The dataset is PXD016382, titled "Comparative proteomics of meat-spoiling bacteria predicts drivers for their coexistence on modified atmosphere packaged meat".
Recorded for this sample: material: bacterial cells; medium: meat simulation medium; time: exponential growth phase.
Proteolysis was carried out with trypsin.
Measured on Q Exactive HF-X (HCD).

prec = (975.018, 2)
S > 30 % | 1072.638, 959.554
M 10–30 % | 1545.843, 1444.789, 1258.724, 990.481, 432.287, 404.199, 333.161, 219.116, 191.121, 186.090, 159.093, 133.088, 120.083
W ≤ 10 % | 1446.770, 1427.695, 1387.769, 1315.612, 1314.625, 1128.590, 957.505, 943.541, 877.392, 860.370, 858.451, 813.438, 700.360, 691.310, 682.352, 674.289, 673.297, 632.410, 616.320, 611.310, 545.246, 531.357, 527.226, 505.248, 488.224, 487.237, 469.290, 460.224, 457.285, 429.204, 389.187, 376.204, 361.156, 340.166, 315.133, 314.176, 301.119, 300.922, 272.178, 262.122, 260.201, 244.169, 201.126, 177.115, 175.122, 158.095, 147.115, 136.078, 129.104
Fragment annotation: y1 at 147.115; y2 at 260.201; y4 at 432.287; y5 at 531.357; y6 at 632.410; y9 at 959.554; y10 at 1072.638; y11 at 1258.724; y12 at 1387.769; y13 at 1444.789; y14 at 1545.843; b2 at 219.116; b3 at 333.161; b4 at 404.199; b5 at 505.248; b7 at 691.310; b8 at 877.392; b9 at 990.481; y1-H2O at 129.104; b5-H2O at 487.237; b5-NH3 at 488.224; b6-NH3 at 545.246; b7-H2O at 673.297; b7-NH3 at 674.289; b8-NH3 at 860.370; a2 at 191.121; a4 at 376.204; int. NA-CO at 158.095; int. NA at 186.090; int. TV at 201.126; int. FN at 262.122; int. PTET at 429.204; Imm-F at 120.083; Imm-W at 159.093
Ranked matches:
#1 AFNATGEWLPTETVTAIK (prob. 0.99)
Modified residues: none
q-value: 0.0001
Organism: Brochothrix thermosphacta
Order not shown by the fragments: A1-F2, P10-E12, T15-A16